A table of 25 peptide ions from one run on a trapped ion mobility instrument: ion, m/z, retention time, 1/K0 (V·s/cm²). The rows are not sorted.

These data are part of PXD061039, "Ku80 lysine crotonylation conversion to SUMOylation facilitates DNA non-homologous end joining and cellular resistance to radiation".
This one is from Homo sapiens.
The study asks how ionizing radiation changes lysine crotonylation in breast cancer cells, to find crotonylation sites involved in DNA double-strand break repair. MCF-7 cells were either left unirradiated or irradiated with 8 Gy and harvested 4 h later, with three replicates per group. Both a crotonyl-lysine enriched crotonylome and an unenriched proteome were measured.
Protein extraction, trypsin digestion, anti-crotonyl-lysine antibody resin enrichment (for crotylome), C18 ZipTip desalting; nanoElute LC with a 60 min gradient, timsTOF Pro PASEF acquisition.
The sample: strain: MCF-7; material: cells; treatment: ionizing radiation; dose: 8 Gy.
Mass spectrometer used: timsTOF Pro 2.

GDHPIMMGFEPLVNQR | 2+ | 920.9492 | 50.2 min | 1.136
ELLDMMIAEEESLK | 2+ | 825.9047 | 77.1 min | 1.093
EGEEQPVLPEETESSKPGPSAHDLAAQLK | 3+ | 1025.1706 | 35.6 min | 1.057
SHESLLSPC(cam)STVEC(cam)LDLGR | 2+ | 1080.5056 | 49.3 min | 1.220
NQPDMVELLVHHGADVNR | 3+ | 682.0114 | 41.2 min | 0.926
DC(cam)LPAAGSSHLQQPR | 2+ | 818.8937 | 13.3 min | 1.089
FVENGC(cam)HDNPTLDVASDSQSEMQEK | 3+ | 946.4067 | 28.2 min | 0.977
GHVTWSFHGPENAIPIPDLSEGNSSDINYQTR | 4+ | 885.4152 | 60.9 min | 0.905
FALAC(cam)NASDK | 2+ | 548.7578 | 13.0 min | 0.880
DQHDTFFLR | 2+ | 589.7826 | 28.4 min | 0.915
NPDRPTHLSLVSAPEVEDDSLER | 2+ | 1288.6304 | 36.8 min | 1.332
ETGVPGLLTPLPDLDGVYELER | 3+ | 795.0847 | 82.7 min | 0.946
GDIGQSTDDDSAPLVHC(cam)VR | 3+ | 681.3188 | 23.6 min | 0.970
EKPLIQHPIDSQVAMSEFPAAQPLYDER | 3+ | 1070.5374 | 54.3 min | 1.082
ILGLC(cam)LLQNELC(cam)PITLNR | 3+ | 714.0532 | 82.4 min | 0.944
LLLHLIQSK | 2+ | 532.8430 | 30.3 min | 0.919
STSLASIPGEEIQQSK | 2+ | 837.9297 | 32.3 min | 1.072
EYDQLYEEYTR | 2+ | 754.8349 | 34.6 min | 1.028
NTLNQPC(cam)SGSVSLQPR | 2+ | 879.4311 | 22.1 min | 1.094
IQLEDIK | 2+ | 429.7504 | 21.8 min | 0.807
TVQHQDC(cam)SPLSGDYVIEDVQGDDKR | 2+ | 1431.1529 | 34.4 min | 1.317
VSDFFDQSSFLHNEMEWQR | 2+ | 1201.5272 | 65.5 min | 1.281
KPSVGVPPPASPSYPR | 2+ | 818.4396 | 18.4 min | 1.070
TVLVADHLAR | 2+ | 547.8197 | 15.0 min | 0.934
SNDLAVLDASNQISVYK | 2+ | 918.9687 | 52.6 min | 1.142